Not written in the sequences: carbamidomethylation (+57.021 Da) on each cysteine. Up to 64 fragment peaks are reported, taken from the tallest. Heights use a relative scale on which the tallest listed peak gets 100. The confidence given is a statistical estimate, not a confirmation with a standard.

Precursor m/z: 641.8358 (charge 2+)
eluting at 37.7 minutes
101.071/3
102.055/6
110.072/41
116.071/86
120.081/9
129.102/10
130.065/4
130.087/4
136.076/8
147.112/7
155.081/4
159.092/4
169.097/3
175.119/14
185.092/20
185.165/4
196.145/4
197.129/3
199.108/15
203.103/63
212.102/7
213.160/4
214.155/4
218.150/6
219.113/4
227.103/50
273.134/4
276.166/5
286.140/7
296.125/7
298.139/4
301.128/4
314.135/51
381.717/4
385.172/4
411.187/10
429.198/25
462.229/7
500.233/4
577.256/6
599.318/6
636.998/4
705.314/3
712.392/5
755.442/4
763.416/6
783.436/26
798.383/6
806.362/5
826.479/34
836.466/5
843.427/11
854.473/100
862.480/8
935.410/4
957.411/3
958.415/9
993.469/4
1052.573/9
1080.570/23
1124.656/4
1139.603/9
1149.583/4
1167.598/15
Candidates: {"ELRAELAAPESP": "99%"}
Mods: none
Molecular formula: C55H91N15O20
Calculated monoisotopic mass: 1281.6565 Da
Error: +0.4 ppm
Bonds covered: 6 of 11
Protein match: Acyl-CoA synthetase (Long-chain-fatty-acid--CoA ligase) (FRAAL3400, Q0RKB4)
Location: 507-518
Precursor neutral mass: 1281.657 Da
Residues the ladder does not order: E1-E5, P9-E10
Ion assignments: a1 102.055, y1 116.071, internal-AP 169.097, y2-H2O 185.092, internal-PE-CO 199.108, y2 203.103, internal-PE 227.103, internal-APE 298.139, y3-H2O 314.135, internal-APES 385.172, y4-H2O 411.187, y4 429.198, y5 500.233, b5 599.318, b6 712.392, a7 755.442, b7 783.436, a8 826.479, b8-H2O 836.466, b8 854.473, a10 1052.573, b10 1080.570, a11 1139.603, b11-H2O 1149.583, b11 1167.598

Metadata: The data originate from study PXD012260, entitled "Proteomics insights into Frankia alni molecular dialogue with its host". The specimen is from Frankia alni ACN14a. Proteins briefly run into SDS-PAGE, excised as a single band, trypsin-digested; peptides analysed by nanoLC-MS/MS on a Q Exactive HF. Recorded for this sample: strain: ACN14a. Protein cleavage by trypsin.